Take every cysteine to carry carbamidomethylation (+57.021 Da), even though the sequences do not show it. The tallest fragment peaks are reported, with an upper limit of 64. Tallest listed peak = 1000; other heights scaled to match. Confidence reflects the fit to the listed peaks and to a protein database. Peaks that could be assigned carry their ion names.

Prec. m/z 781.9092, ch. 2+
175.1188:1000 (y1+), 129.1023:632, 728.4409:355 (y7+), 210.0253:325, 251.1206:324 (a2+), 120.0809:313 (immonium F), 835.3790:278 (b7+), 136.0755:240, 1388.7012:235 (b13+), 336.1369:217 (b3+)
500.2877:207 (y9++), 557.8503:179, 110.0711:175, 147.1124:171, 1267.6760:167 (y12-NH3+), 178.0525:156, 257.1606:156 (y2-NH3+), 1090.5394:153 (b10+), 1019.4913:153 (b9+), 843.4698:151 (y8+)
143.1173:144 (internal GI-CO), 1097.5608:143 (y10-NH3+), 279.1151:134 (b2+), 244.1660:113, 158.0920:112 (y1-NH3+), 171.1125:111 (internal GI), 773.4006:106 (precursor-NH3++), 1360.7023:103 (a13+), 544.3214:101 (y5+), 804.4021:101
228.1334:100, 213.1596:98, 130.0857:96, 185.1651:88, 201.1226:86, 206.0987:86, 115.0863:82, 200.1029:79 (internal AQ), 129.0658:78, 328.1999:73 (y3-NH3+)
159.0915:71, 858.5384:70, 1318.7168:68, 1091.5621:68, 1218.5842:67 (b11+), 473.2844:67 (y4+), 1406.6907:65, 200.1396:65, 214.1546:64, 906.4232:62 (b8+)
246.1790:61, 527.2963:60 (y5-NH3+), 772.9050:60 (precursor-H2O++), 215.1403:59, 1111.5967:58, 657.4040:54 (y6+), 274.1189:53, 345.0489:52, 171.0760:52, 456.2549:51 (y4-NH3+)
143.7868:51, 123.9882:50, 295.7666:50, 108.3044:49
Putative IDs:
1) MFGIDRDAIAQAVR (very high)
Elemental formula: C67H111N21O20S
Backbone bonds with an ion: 10 of 13
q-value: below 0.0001
Organism: Homo sapiens
Observed mass: 1561.804 Da

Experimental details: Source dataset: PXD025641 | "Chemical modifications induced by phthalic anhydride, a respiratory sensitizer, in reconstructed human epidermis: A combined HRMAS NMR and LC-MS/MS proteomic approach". The specimen is from Homo sapiens. Sample details: material: reconstructed human epidermis; treatment: phthalic anhydride (13C). The sample was digested using trypsin. The experiment used Q Exactive HF as its mass spectrometer.